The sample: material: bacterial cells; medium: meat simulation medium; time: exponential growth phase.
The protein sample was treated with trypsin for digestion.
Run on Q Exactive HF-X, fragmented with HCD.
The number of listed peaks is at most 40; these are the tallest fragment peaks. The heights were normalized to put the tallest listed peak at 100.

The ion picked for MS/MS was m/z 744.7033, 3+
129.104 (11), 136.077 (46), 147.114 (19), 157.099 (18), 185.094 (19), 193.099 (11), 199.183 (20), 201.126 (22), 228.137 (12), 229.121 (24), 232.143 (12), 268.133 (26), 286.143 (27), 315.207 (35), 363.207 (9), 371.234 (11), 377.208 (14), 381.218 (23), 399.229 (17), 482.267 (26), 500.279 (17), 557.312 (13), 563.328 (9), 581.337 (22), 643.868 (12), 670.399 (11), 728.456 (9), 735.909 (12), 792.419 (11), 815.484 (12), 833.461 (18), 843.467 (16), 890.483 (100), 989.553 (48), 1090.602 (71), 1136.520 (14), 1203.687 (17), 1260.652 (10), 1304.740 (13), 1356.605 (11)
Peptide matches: {"LIGTTAGYVGYDDNSNTLTEK": "90%"}
Modified residues: none
Share of listed intensity explained: 17%
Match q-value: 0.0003
Residues whose order the peaks leave open: L1-V9, G10-Y11, D12-N14, S15-L18, T19-E20
Labelled peaks:
129.104 11 y1-H2O+
136.077 46 imm. Y
147.114 19 y1+
157.099 18 ?
185.094 19 ?
193.099 11 ?
199.183 20 a2+
201.126 22 ?
228.137 12 ?
229.121 24 ?
232.143 12 ?
268.133 26 ?
286.143 27 ?
315.207 35 ?
363.207 9 ?
371.234 11 ?
377.208 14 y3+
381.218 23 ?
399.229 17 ?
482.267 26 ?
500.279 17 ?
557.312 13 ?
563.328 9 ?
581.337 22 ?
643.868 12 ?
670.399 11 ?
728.456 9 ?
735.909 12 ?
792.419 11 y7+
815.484 12 ?
833.461 18 ?
843.467 16 ?
890.483 100 ?
989.553 48 ?
1090.602 71 ?
1136.520 14 y10+
1203.687 17 ?
1260.652 10 ?
1304.740 13 ?
1356.605 11 y12+
Probable second peptide in the scan: SPTLTVGYLNQPAK (2+, m/z 744.91): b2+ at 185.094, b3+ at 286.143, y3+ at 315.207, b4+ at 399.229, b5+ at 500.279, y5+ at 557.312, y6+ at 670.399, y7+ at 833.461, y8+ at 890.483, y9+ at 989.553, y10+ at 1090.602, y11+ at 1203.687, y12+ at 1304.740